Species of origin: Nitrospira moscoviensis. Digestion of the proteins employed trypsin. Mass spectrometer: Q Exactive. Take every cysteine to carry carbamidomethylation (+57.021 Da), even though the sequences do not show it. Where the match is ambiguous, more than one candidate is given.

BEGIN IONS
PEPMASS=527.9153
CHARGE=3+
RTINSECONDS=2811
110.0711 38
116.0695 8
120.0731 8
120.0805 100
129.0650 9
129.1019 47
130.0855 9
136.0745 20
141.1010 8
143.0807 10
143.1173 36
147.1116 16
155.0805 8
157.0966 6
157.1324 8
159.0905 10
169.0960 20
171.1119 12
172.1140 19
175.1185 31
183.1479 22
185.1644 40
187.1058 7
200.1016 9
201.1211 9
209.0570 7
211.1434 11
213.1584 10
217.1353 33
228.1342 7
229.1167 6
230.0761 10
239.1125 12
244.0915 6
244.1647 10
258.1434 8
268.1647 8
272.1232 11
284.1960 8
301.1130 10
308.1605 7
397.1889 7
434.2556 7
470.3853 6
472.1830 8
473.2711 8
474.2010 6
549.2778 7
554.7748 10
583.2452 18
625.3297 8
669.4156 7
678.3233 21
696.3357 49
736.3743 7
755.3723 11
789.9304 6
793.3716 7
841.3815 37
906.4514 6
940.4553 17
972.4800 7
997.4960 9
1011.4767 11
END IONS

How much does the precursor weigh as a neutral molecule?
It is 1580.724 Da, since (m/z − 1.00728) × 3 gives that value.

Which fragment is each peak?
175.1185 y1 +R
434.2556 y3 +MK
549.2778 y4 +D
678.3233 y5 +E
841.3815 y6 +Y
940.4553 y7 +V
1011.4767 y8 +A
554.7748 y9 2+ +P
474.2010 b4
217.1353 a2
268.1647 int(PAV)
136.0745 Y immonium

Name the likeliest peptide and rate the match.
MLDNPAVYEDMKR, 99%